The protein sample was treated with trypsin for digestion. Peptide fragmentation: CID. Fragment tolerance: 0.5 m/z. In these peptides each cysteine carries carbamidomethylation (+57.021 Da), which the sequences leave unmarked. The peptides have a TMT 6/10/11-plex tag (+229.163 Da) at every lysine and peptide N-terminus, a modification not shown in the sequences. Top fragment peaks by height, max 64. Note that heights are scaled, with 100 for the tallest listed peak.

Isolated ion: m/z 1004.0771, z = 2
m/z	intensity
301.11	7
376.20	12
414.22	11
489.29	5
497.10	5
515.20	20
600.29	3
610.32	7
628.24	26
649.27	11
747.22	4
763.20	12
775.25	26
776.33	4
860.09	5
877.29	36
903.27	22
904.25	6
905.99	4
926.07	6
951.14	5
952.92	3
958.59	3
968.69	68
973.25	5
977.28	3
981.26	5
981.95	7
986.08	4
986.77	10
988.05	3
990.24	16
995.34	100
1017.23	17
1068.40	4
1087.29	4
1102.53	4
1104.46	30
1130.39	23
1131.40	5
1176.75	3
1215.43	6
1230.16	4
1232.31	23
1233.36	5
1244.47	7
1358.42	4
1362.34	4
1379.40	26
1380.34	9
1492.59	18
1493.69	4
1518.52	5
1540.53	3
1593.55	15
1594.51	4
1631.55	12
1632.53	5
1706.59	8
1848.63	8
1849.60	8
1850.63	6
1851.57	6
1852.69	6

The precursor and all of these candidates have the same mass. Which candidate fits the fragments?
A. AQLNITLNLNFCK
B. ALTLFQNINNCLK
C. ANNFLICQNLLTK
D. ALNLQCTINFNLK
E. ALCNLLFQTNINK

B.

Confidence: 99%
Peak labels: 376.20 (y1), 489.29 (y2), 649.27 (y3), 763.20 (y4), 877.29 (y5), 990.24 (y6), 1104.46 (y7), 1232.31 (y8), 1379.40 (y9), 1492.59 (y10), 1593.55 (y11), 1706.59 (y12), 301.11 (b1), 414.22 (b2), 515.20 (b3), 628.24 (b4), 775.25 (b5), 903.27 (b6), 1017.23 (b7), 1130.39 (b8), 1244.47 (b9), 1358.42 (b10), 1518.52 (b11), 1631.55 (b12), 860.09 (y5-NH3), 973.25 (y6-NH3), 1087.29 (y7-NH3), 1215.43 (y8-NH3), 1362.34 (y9-NH3), 497.10 (b3-H2O), 610.32 (b4-H2O), 600.29 (a4), 747.22 (a5), 1102.53 (a8), 776.33 (b5 isotope), 904.25 (b6 isotope), 1131.40 (b8 isotope), 1233.36 (y8 isotope), 1380.34 (y9 isotope), 1493.69 (y10 isotope), 1594.51 (y11 isotope), 1632.53 (b12 isotope)